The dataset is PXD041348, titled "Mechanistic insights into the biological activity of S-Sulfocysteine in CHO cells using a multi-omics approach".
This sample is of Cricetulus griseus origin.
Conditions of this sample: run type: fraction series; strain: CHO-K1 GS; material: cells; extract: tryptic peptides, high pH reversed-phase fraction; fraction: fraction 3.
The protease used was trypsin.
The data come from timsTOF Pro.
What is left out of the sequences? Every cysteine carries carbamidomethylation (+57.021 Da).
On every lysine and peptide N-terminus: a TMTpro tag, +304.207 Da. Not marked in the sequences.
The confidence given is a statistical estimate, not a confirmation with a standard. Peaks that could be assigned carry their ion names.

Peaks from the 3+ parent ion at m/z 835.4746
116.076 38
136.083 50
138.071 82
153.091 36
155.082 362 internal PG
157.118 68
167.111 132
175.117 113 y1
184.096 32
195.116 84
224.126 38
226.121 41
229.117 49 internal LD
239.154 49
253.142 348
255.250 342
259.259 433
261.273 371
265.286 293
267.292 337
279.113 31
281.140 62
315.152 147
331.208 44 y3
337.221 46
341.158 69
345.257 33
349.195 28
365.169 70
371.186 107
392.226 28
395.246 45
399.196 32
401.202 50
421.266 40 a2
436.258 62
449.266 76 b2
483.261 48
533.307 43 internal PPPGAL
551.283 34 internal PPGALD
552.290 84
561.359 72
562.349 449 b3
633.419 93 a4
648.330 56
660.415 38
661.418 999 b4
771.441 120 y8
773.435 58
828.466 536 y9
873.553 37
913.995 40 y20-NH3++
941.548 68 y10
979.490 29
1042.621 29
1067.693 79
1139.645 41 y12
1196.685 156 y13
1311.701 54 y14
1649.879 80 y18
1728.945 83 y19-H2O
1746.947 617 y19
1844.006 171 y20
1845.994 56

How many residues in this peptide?
24 residues long.

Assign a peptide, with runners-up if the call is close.
GSLVPPPGALDGPTLGGAQALGVR (0.99)

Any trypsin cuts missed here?
No.

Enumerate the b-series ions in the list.
b2, b3 and b4.

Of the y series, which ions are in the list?
y1, y3, y8, y9, y10, y12, y13, y14, y18, y19 and y20.